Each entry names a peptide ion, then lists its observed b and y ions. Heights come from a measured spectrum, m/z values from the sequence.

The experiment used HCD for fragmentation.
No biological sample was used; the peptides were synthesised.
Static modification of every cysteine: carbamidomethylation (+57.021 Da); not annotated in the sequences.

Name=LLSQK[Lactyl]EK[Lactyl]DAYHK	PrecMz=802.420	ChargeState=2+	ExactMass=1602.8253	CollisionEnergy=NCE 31
> 147.1128 → 100 = y1
> 227.1754 → 84 = b2
> 284.1717 → 57 = y2
> 314.2074 → 36 = b3
> 386.2160 → 6 = b6^2+
> 442.2660 → 5 = b4
> 447.2350 → 35 = y3
> 518.2722 → 30 = y4
> 581.7906 → 23 = y8^2+
> 633.2991 → 31 = y5
> 645.8199 → 9 = y9^2+
> 689.3359 → 60 = y10^2+
> 745.8779 → 4 = y11^2+
> 771.4247 → 2 = b6
> 833.4152 → 55 = y6
> 962.4578 → 56 = y7
> 1157.6049 → 4 = b9
> 1162.5739 → 54 = y8
> 1290.6324 → 4 = y9
> 1377.6644 → 70 = y10
> 1457.7271 → 7 = b11

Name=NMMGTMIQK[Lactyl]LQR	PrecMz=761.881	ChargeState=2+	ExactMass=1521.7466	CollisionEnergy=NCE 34
> 175.1190 → 24 = y1
> 246.0907 → 37 = b2
> 303.1775 → 11 = y2
> 377.1312 → 18 = b3
> 416.2616 → 10 = y3
> 429.2638 → 3 = y6^2+
> 535.2003 → 3 = b5
> 616.3777 → 19 = y4
> 744.4363 → 43 = y5
> 857.5203 → 46 = y6
> 988.5608 → 38 = y7
> 1089.6085 → 23 = y8
> 1146.6300 → 100 = y9
> 1277.6704 → 56 = y10
> 1348.6422 → 10 = b11

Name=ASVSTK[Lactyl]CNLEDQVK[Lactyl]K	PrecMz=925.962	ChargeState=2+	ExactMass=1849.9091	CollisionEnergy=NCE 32
> 147.1128 → 58 = y1
> 159.0764 → 26 = b2
> 258.1448 → 25 = b3
> 345.1768 → 12 = b4
> 347.2289 → 100 = y2
> 403.6893 → 4 = b7^2+
> 446.2973 → 12 = y3
> 460.7108 → 3 = b8^2+
> 523.2798 → 2 = y8^2+
> 574.3559 → 17 = y4
> 689.3828 → 38 = y5
> 818.4254 → 49 = y6
> 846.9272 → 49 = y13^2+
> 931.5095 → 27 = y7
> 1045.5524 → 33 = y8
> 1405.6263 → 3 = b12

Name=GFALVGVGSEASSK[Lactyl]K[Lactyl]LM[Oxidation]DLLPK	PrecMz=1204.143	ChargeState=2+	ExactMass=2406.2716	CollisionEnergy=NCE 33
> 147.1128 → 28 = y1
> 205.0972 → 31 = b2
> 244.1656 → 54 = y2
> 276.1343 → 100 = b3
> 357.2496 → 11 = y3
> 389.2183 → 37 = b4
> 470.3337 → 8 = y4
> 488.2867 → 10 = b5
> 545.3082 → 16 = b6
> 585.3607 → 6 = y5
> 732.3961 → 12 = y6
> 845.4801 → 8 = y7
> 1045.5962 → 10 = y8
> 1075.5419 → 5 = b12
> 1245.7123 → 6 = y9
> 1332.7443 → 9 = y10
> 1419.7764 → 10 = y11
> 1490.8135 → 11 = y12
> 1619.8561 → 5 = y13
> 1763.9095 → 18 = y15
> 1919.9994 → 9 = y17

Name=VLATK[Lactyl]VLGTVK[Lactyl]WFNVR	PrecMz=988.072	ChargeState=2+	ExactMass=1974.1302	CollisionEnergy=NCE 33
> 175.1190 → 12 = y1
> 213.1598 → 23 = b2
> 274.1874 → 5 = y2
> 284.1969 → 9 = b3
> 385.2445 → 6 = b4
> 388.2303 → 11 = y3
> 535.2987 → 15 = y4
> 585.3607 → 16 = b5
> 684.4291 → 8 = b6
> 721.3780 → 22 = y5
> 797.5131 → 2 = b7
> 854.5346 → 1 = b8
> 921.4941 → 28 = y6
> 1020.5625 → 19 = y7
> 1121.6102 → 21 = y8
> 1178.6317 → 100 = y9
> 1291.7157 → 82 = y10
> 1390.7842 → 49 = y11
> 1590.9003 → 11 = y12
> 1691.9479 → 6 = y13
> 1762.9850 → 5 = y14

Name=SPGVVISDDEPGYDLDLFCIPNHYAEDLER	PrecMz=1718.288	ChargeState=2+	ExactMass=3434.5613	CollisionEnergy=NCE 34
> 175.1190 → 17 = y1
> 185.0921 → 9 = b2
> 242.1135 → 21 = b3
> 341.1819 → 47 = b4
> 417.2456 → 33 = y3
> 440.2504 → 40 = b5
> 532.2725 → 9 = y4
> 553.3344 → 11 = b6
> 732.3522 → 21 = y6
> 870.4203 → 7 = b9
> 895.4156 → 21 = y7
> 999.4630 → 9 = b10
> 1032.4745 → 17 = y8
> 1146.5175 → 7 = y9
> 1219.0601 → 7 = y20^2+
> 1243.5702 → 100 = y10
> 1356.6543 → 9 = y11
> 1516.6849 → 14 = y12
> 1663.7533 → 5 = y13
> 1776.8374 → 7 = y14

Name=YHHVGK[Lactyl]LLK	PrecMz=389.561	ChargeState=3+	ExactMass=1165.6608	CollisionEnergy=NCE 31
> 147.1128 → 100 = y1
> 187.1441 → 2 = y3^2+
> 219.5979 → 4 = b3^2+
> 260.1969 → 40 = y2
> 269.1320 → 4 = b4^2+
> 301.1295 → 29 = b2
> 315.7129 → 1 = y5^2+
> 365.2471 → 6 = y6^2+
> 373.2809 → 17 = y3
> 397.7008 → 43 = b6^2+
> 433.7766 → 38 = y7^2+
> 438.1884 → 61 = b3
> 454.2429 → 21 = b7^2+
> 502.3060 → 83 = y8^2+
> 510.7849 → 9 = b8^2+
> 537.2568 → 11 = b4
> 573.3970 → 4 = y4
> 594.2783 → 8 = b5
> 630.4185 → 48 = y5
> 729.4869 → 35 = y6
> 794.3944 → 31 = b6
> 866.5458 → 11 = y7
> 907.4785 → 15 = b7

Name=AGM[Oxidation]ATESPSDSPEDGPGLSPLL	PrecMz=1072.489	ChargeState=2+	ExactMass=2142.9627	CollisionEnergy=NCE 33
> 245.1860 → 45 = y2
> 276.1013 → 23 = b3
> 342.2387 → 100 = y3
> 429.2708 → 51 = y4
> 577.2286 → 14 = b6
> 696.4291 → 18 = y7

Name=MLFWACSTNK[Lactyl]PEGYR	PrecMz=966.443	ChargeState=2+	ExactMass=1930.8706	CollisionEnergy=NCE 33
> 175.1190 → 41 = y1
> 245.1318 → 87 = b2
> 338.1823 → 6 = y2
> 392.2002 → 41 = b3
> 395.2037 → 41 = y3
> 524.2463 → 7 = y4
> 578.2795 → 6 = b4
> 621.2991 → 100 = y5
> 649.3167 → 6 = b5
> 821.4152 → 22 = y6
> 935.4581 → 36 = y7
> 1036.5059 → 31 = y8
> 1123.5378 → 74 = y9

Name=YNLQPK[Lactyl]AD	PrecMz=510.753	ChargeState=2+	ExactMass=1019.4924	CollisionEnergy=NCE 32
> 134.0448 → 35 = y1
> 205.0819 → 24 = y2
> 278.1135 → 100 = b2
> 391.1976 → 41 = b3
> 405.1980 → 16 = y3
> 502.2508 → 75 = y4
> 519.2562 → 15 = b4
> 616.3090 → 5 = b5
> 816.4250 → 6 = b6
> 887.4622 → 3 = b7

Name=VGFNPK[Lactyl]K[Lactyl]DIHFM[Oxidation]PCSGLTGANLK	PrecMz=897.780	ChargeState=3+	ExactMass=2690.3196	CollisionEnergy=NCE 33
> 147.1128 → 100 = y1
> 157.0972 → 47 = b2
> 260.1969 → 85 = y2
> 304.1656 → 94 = b3
> 374.2398 → 53 = y3
> 418.2085 → 65 = b4
> 502.2984 → 56 = y5
> 603.3461 → 62 = y6
> 716.4301 → 33 = y7
> 773.4516 → 34 = y8
> 860.4836 → 42 = y9